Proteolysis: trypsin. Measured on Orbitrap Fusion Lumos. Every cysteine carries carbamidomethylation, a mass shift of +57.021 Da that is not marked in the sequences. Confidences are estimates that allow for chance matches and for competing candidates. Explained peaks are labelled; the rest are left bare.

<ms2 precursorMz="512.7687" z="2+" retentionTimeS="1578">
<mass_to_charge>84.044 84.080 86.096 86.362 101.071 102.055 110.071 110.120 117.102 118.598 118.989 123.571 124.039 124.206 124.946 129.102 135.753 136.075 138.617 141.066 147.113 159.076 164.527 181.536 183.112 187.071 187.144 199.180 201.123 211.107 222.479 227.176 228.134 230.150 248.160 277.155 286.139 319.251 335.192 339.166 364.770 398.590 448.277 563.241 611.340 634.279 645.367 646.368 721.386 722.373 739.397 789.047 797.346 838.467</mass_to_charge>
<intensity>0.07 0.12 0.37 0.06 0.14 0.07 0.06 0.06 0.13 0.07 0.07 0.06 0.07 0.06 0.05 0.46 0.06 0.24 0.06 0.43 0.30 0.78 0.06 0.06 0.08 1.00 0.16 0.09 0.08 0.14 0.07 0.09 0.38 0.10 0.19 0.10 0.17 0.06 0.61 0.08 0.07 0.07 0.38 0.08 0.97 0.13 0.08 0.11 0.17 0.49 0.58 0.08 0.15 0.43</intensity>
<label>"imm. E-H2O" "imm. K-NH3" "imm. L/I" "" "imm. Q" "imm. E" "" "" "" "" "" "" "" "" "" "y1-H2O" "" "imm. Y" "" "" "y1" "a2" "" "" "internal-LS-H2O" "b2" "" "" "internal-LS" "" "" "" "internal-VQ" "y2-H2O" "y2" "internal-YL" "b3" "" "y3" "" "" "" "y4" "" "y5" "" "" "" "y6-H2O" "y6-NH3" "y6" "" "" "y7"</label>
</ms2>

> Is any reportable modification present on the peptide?
Modifications to report: none.

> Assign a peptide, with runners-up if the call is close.
GEVQYLSTK
Match probability: 0.99

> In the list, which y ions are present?
y1, y2, y3, y4, y5, y6 and y7.

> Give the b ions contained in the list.
b2 and b3.

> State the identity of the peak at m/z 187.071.
The ion at m/z 187.071 is b2, corresponding to the first 2 residues (GE), charge 1+.

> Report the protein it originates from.
TonB-dependent receptor (CTM58_08615, A0A2M8TW07), residues 464 to 472; it is shared, with other genes numbering 12.